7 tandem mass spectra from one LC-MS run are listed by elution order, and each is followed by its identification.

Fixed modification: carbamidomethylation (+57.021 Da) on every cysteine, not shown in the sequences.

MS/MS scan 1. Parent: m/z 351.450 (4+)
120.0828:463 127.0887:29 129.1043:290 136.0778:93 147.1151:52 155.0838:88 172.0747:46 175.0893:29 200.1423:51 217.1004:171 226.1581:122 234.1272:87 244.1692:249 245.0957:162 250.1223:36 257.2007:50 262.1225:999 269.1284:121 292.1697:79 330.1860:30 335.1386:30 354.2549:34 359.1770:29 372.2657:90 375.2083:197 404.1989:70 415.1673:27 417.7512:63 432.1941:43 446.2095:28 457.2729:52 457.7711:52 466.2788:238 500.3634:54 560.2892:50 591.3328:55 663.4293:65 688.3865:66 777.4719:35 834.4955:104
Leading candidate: FNLPPGNYKKPK (0.90)
Backbone bonds with an ion: 10 of 11 | Precursor neutral mass: 1401.771 Da
Peak assignments: 120.08 = immonium F, 127.09 = internal-PG-CO, 129.10 = y1-H2O, 136.08 = immonium Y, 147.12 = y1, 155.08 = internal-PG, 172.07 = internal-GN, 226.16 = y2-H2O, 234.13 = a2, 244.17 = y2, 245.10 = b2-NH3, 257.20 = internal-KK, 262.12 = b2, 269.13 = internal-PGN, 292.17 = internal-YK, 335.14 = internal-GNY, 354.25 = y3-H2O, 372.27 = y3, 375.21 = b3, 417.75 = y7^2, 432.19 = internal-PGNY, 466.28 = y8^2, 500.36 = y4, 560.29 = internal-PGNYK, 663.43 = y5, 688.39 = internal-PGNYKK, 777.47 = y6, 834.50 = y7

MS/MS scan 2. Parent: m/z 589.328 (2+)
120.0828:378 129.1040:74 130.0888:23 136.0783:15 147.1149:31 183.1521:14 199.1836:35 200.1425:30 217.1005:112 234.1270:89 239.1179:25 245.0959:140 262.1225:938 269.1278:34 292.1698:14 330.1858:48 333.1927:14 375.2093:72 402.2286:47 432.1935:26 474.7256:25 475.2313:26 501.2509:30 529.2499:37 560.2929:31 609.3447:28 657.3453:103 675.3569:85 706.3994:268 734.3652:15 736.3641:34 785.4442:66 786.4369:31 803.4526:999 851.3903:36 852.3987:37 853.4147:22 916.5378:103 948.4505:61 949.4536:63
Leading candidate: FNLPPGNYKK (0.99)
Backbone bonds with an ion: 5 of 9 | Precursor neutral mass: 1176.641 Da
Peak assignments: 120.08 = immonium F, 129.10 = y1-H2O, 130.09 = y1-NH3, 136.08 = immonium Y, 147.11 = y1, 234.13 = a2, 245.10 = b2-NH3, 262.12 = b2, 269.13 = internal-PGN, 292.17 = internal-YK, 375.21 = b3, 402.23 = y7^2, 432.19 = internal-PGNY, 529.25 = internal-PPGNY, 560.29 = internal-PGNYK, 609.34 = y5, 657.35 = internal-PPGNYK, 706.40 = y6, 803.45 = y7, 916.54 = y8

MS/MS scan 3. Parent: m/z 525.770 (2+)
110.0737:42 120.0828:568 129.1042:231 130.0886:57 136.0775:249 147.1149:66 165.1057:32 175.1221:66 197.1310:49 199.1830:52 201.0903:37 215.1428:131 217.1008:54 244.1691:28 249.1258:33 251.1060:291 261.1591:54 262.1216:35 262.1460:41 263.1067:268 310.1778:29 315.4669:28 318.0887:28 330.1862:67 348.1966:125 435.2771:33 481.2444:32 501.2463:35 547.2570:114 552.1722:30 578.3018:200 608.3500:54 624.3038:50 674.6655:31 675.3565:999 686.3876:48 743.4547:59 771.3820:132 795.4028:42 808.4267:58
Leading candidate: FN(deam)LPPGNYK (0.99)
Backbone bonds with an ion: 6 of 8 | Precursor neutral mass: 1049.525 Da
Peak assignments: 120.08 = immonium F, 129.10 = y1-H2O, 130.09 = y1-NH3, 136.08 = immonium Y, 147.11 = y1, 263.11 = b2, 310.18 = y2, 348.20 = a3, 481.24 = y4, 578.30 = y5, 675.36 = y6

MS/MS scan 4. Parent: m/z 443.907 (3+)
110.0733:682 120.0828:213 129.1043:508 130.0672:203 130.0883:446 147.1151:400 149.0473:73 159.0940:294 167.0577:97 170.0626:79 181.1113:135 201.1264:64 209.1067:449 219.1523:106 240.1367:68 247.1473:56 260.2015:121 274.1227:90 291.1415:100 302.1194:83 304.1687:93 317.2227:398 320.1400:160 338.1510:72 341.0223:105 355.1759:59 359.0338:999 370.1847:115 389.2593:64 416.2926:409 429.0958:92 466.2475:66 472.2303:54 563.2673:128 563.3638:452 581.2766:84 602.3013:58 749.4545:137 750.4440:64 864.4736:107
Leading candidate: HAEKN(deam)WFVGLK (0.99)
Backbone bonds with an ion: 9 of 10 | Precursor neutral mass: 1328.699 Da
Peak assignments: 110.07 = immonium H, 120.08 = immonium F, 129.10 = y1-H2O, 130.09 = y1-NH3, 147.12 = y1, 159.09 = immonium W, 181.11 = a2, 209.11 = b2, 219.15 = internal-FV-CO, 247.15 = internal-FV, 260.20 = y2, 274.12 = internal-N(deam)W-CO, 291.14 = b5^2, 302.12 = internal-N(deam)W, 304.17 = internal-FVG, 317.22 = y3, 320.14 = b3-H2O, 338.15 = b3, 416.29 = y4, 466.25 = b4, 563.27 = b5-H2O, 563.36 = y5, 581.28 = b5, 864.47 = y7

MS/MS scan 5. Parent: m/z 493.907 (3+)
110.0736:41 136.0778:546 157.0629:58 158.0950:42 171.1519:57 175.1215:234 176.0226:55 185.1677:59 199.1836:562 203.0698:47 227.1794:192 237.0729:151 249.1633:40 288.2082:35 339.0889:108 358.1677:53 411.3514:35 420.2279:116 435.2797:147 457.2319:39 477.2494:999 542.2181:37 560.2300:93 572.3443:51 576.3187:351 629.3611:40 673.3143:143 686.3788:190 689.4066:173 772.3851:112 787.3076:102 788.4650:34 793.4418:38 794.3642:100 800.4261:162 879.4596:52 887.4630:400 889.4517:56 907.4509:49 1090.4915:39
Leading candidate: (carb)-LLYCSNGGHFLR (0.90)
Backbone bonds with an ion: 8 of 11 | Precursor neutral mass: 1478.699 Da
Peak assignments: 110.07 = immonium H, 136.08 = immonium Y, 158.10 = y1-NH3, 175.12 = y1, 288.21 = y2, 435.28 = y3, 572.34 = y4, 629.36 = y5, 686.38 = y6, 794.36 = b6, 800.43 = y7, 887.46 = y8

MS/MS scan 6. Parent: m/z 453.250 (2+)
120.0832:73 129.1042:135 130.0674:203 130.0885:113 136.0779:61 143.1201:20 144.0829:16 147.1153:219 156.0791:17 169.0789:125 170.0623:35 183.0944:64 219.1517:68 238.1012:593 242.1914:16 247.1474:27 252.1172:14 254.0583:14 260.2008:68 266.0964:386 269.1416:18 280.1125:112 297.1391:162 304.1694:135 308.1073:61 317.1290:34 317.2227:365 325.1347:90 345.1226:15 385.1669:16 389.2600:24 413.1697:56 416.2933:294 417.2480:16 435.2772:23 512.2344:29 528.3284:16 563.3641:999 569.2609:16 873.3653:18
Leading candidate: (ac)-NWFVGLK (0.99)
Backbone bonds with an ion: 5 of 6 | Precursor neutral mass: 904.485 Da
Peak assignments: 120.08 = immonium F, 129.10 = y1-H2O, 130.09 = y1-NH3, 147.12 = y1, 219.15 = internal-FV-CO, 242.19 = y2-H2O, 247.15 = internal-FV, 260.20 = y2, 304.17 = internal-FVG, 317.22 = y3, 325.13 = b2-H2O, 416.29 = y4, 563.36 = y5

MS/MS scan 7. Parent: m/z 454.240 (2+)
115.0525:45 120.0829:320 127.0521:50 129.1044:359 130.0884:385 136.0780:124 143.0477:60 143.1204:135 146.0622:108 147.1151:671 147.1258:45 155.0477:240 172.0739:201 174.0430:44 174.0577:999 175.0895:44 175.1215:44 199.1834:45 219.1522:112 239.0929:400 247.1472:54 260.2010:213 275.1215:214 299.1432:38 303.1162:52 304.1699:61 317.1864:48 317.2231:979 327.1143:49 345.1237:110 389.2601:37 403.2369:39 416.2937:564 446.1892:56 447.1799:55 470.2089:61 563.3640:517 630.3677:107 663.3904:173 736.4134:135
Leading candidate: (carb)-N(deam)WFVGLK (0.99)
Backbone bonds with an ion: 5 of 6 | Precursor neutral mass: 906.465 Da
Peak assignments: 120.08 = immonium F, 129.10 = y1-H2O, 130.09 = y1-NH3, 147.12 = y1, 219.15 = internal-FV-CO, 247.15 = internal-FV, 260.20 = y2, 304.17 = internal-FVG, 317.22 = y3, 327.11 = b2-H2O, 345.12 = b2, 416.29 = y4, 563.36 = y5

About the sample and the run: organism=Homo sapiens. Enzyme used for proteolysis: trypsin. Fragmented by HCD.